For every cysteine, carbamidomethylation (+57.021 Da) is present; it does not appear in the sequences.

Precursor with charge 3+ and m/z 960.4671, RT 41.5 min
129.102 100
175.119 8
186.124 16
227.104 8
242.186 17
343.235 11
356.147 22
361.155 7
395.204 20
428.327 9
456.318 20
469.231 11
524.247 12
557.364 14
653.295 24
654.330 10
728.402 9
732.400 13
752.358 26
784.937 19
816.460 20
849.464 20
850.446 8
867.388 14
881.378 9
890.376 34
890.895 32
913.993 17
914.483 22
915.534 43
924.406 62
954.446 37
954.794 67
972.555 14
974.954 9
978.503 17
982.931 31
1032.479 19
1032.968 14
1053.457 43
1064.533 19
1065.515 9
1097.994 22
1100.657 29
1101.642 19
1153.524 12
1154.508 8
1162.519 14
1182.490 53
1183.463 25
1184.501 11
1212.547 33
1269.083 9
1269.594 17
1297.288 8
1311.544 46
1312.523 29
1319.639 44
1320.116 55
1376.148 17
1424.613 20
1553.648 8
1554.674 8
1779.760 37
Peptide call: KLTLTQMVGKPEELEEEGDVEEGYR - very strong, 99%
Molecular formula: C123H199N31O46S
Theoretical neutral mass: 2878.3906 Da
Precursor mass error: -3.9 ppm
Matched intensity: 72%
Backbone bonds with an ion: 22 of 24
Source protein: DNA repair endonuclease XPF (ERCC4, Q92889)
Identified fragments:
y1 +R: 175.119
y3 +GY: 395.204
y4 +E: 524.247
y5 +E: 653.295
y6 +V: 752.358
y7 +D: 867.388
y8 +G: 924.406
y9 +E: 1053.457
y10 +E: 1182.490
y11 +E: 1311.544
y12 +L: 1424.613
y13 +E: 1553.648
y15 +PE: 1779.760
y15^2+: 890.376
y16^2+ +K: 954.446
y17^2+ +G: 982.931
y18^2+ +V: 1032.479
y19^2+ +M: 1097.994
y21^2+ +TQ: 1212.547
y22^2+ +L: 1269.083
y23^2+ +T: 1319.639
y24^2+ +L: 1376.148
b2 +KL: 242.186
b3 +T: 343.235
b4 +L: 456.318
b5 +T: 557.364
b7 +QM: 816.460
b8 +V: 915.534
b9 +G: 972.555
b10 +K: 1100.657
b13^2+ +PEE: 728.402
b14^2+ +L: 784.937
b15^2+ +E: 849.464
b16^2+ +E: 913.993
b17^2+ +E: 978.503
b19^2+ +GD: 1064.533
y15-H2O^2+: 881.378
y20-NH3^2+: 1153.524
p-NH3^3+: 954.794
internal GK: 186.124
internal PE: 227.104
internal PEE: 356.147
internal TQM: 361.155
internal PEEL: 469.231
y22^2+ 13C: 1269.594

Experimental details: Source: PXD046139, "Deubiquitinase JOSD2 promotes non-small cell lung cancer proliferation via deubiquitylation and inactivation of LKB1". Taxonomy: Homo sapiens. Conditions of this sample: material: cell lysate affinity pull-down. Enzymatic digestion was performed using trypsin. For these measurements the instrument was Q Exactive Plus and fragmentation was done by HCD.